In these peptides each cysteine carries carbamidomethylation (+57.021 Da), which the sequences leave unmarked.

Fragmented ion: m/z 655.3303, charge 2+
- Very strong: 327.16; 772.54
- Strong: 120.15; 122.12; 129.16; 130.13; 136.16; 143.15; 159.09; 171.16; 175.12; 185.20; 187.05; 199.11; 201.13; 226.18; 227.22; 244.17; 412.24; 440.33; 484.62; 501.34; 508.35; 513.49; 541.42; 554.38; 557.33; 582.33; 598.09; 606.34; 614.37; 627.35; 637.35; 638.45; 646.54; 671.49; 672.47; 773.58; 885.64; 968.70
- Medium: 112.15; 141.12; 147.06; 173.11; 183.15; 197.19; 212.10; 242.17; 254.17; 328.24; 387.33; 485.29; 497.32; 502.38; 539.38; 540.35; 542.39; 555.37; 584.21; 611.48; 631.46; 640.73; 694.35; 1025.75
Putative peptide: DAGT[Phospho]ITGLNVLR 99%
Mods: phosphorylation on T4
Molecular formula: C52H93N16O21P
Monoisotopic mass: 1308.6439 Da
Mass error: +1.7 ppm
Observed mass: 1308.646 Da
Order not shown by the fragments: V10-L11
Peak annotations: a(2) = 159.09 | y(1) = 175.12 | b(2) = 187.05 | b(3)-H2O = 226.18 | b(3) = 244.17 | b(4)-H3PO4 = 327.16 | y(3) = 387.33 | b(5)-H3PO4 = 440.33 | y(4) = 501.34 | y(10)-H3PO4++ = 513.49 | y(11)++ = 598.09 | prec-H3PO4++ = 606.34 | y(5) = 614.37 | prec-H2O++ = 646.54 | y(6) = 671.49 | y(6) M+1 = 672.47 | y(7) = 772.54 | y(7) M+1 = 773.58 | y(8) = 885.64 | y(9)-H3PO4 = 968.70 | y(10)-H3PO4 = 1025.75

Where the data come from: The sample originates from Homo sapiens. Conditions of this sample: material: formalin-fixed paraffin-embedded brain tissue; clinical group: normal brain. Analysis was carried out on Orbitrap Fusion Lumos. Fragment tolerance: 0.5 m/z.